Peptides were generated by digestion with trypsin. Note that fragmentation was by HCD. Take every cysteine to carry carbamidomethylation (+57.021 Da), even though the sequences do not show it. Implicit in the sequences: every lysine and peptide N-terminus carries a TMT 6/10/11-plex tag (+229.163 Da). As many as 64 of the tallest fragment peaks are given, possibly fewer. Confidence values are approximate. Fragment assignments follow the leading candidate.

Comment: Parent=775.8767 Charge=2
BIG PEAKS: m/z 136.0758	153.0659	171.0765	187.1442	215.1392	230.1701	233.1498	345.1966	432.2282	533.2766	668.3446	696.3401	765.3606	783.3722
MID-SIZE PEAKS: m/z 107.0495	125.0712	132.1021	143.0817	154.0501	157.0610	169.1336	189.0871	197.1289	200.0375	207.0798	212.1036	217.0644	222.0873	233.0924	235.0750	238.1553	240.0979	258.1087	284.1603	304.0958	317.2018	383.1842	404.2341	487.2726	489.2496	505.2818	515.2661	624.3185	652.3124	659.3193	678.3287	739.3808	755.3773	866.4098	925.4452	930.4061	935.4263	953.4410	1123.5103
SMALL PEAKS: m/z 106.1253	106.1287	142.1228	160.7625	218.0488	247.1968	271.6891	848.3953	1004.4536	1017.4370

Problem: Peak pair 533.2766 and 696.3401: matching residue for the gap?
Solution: The gap equals 163.0635 and corresponds to tyrosine (Y), which has a residue mass of 163.0633.

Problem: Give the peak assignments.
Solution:
  533.2766 b3
  696.3401 b4
  765.3606 b5-H2O
  783.3722 b5
  136.0758 imm. Y
  668.3446 a4
  215.1392 y2-H2O
  233.1498 y2
  230.1701 whole tag
  345.1966 b1
  171.0765 ST-H2O internal
  432.2282 b2
  235.0750 SM[+15.9949] internal
  505.2818 a3
  515.2661 b3-H2O
  755.3773 a5
  866.4098 b6-CH4SO
  217.0644 SM[+15.9949]-H2O internal
  132.1021 y1
  930.4061 b6
  404.2341 a2
  678.3287 b4-H2O
  953.4410 b7-CH4SO
  317.2018 a1
  189.0871 ST internal
  207.0798 SM[+15.9949]-CO internal
  1017.4370 b7

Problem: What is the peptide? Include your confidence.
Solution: DSTYSM[+15.9949]SSTLTL
How sure: 99%

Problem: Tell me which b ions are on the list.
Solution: b1, b2, b3, b4, b5, b6 and b7.

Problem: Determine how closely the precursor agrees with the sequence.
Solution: Against the calculated m/z of 775.8765, the error is +0.3 ppm.